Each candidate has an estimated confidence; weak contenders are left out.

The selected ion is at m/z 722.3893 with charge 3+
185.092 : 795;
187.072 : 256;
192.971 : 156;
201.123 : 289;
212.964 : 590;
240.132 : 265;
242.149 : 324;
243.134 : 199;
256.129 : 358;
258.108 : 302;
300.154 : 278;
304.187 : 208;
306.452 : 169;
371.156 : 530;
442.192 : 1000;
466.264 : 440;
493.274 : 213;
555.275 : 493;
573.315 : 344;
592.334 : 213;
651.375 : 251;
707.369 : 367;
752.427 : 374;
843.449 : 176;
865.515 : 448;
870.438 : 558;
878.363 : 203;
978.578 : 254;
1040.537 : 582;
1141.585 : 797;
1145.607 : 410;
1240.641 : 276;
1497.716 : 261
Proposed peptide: [Acetyl]-AAADALLGSLVTGLYDVQAFK (0.99)
Modifications: acetylation on the N-terminus | Elemental formula: C99H157N23O31 | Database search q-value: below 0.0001 | From protein: Uridine 5'-monophosphate synthase (UMPS, P31754) | Position in protein: 2-22 | Precursor neutral mass: 2164.146 Da | Residues whose order the peaks leave open: A1-A2, L7-L10, G13-L14, D16-V17, Q18-K21
What each peak is: 185.09 [b2]; 187.07 [int AD]; 201.12 [int SL]; 256.13 [b3]; 258.11 [int AAD]; 300.15 [int DAL]; 371.16 [b4]; 442.19 [b5]; 493.27 [y4]; 555.28 [b6]; 707.37 [y6]; 870.44 [y7]; 1040.54 [y9]; 1141.59 [y10]; 1240.64 [y11]

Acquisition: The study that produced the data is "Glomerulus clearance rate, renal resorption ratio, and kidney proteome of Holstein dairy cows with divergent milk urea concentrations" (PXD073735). Organism of origin: Bos taurus. The sample: strain: German Holstein; material: kidney cortex and medulla; medium: total mixed ration, 15% crude protein. Enzyme used for proteolysis: trypsin. What were the spectra measured on? Q Exactive HF.